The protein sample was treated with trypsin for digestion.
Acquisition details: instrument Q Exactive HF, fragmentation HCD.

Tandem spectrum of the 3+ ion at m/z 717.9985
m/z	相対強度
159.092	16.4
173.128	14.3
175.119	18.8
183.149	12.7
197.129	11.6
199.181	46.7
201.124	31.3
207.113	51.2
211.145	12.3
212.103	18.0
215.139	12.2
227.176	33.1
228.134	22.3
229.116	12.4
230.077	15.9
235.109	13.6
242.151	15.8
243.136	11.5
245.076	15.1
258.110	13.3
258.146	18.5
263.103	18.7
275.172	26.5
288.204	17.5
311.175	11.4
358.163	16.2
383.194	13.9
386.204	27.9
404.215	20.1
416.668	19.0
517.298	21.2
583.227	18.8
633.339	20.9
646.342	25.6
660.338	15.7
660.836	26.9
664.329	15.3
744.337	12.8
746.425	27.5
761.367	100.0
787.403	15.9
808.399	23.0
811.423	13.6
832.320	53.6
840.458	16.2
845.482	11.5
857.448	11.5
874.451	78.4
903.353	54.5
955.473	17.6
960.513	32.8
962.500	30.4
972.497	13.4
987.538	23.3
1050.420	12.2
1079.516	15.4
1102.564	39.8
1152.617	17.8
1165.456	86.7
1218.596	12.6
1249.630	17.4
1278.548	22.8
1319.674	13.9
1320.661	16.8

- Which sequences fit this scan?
  MDREGQDAFDLLDELEQK, 0.99

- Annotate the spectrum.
  761.37 = y6; 1165.46 = b10; 874.45 = y7; 903.35 = b8; 832.32 = b7; 199.18 = internal LL-CO; 1102.56 = y9; 227.18 = internal LL; 201.12 = internal DL-CO; 386.20 = y3-H2O; 660.84 = y11^2+; 275.17 = y2; 646.34 = y5; 987.54 = y8; 1278.55 = b11; 517.30 = y4; 404.22 = y3; 416.67 = b7^2+; 583.23 = b10^2+; 263.10 = internal FD; 258.15 = y2-NH3; 1249.63 = y10; 1320.66 = y11; 358.16 = internal LDE; 245.08 = internal DE; 235.11 = internal FD-CO; 258.11 = internal EQ; 744.34 = y6-NH3; 229.12 = internal DL; 215.14 = internal EL-CO; 1050.42 = b9; 243.14 = internal EL

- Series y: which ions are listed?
  y2, y3, y4, y5, y6, y7, y8, y9, y10 and y11.

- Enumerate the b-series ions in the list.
  b7, b8, b9, b10 and b11.